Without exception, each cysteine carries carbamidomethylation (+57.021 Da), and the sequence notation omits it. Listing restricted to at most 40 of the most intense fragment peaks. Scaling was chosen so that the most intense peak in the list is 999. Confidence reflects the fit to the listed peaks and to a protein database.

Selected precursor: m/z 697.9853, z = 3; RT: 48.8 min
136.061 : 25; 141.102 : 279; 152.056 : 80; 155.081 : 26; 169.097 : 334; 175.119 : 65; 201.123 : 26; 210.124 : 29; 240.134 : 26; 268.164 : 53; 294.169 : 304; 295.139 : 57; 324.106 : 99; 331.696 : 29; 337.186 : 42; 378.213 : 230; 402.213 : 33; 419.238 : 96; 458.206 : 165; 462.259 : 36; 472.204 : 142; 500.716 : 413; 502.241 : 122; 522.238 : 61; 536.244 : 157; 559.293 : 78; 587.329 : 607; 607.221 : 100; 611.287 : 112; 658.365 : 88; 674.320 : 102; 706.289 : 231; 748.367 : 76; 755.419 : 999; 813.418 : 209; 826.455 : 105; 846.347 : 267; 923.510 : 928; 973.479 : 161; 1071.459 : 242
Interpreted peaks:
- 175.119: y1+ +R
- 419.238: y3+ +PF
- 210.124: y3++
- 587.329: y5+ +PA
- 294.169: y5++
- 658.365: y6+ +A
- 755.419: y7+ +P
- 378.213: y7++
- 826.455: y8+ +A
- 923.510: y9+ +P
- 462.259: y9++
- 324.106: b2+ +RS(ph)
- 607.221: b5+ +PDA
- 706.289: b6+ +V
- 402.213: y3-NH3+
- 846.347: b8-H3PO4+
- 472.204: b9-H3PO4++
- 500.716: b10-H3PO4++
- 1071.459: b11-H3PO4+
- 141.102: internal AP-CO
- 155.081: internal PG
- 169.097: internal AP
- 240.134: internal APA
- 337.186: internal APAP
Match: RS(ph)PDAVAS(ph)PGAPAPAPAPFR (prob. 0.99)
PTMs: phosphorylation on S2 and phosphorylation on S8 | Elemental formula: C86H136N26O31P2 | Calculated monoisotopic mass: 2090.9340 Da | Mass error: +0.0 ppm | Cleavages seen: 10 of 19 | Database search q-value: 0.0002 | Protein: Homeobox protein unc-4 homolog (UNCX, A6NJT0) | Measured neutral mass: 2090.934 Da

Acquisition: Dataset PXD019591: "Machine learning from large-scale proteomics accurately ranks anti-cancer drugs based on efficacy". Derived from Homo sapiens. Conditions of this sample: material: cancer cell line. The proteins underwent trypsin digestion. The instrument was Q Exactive Plus.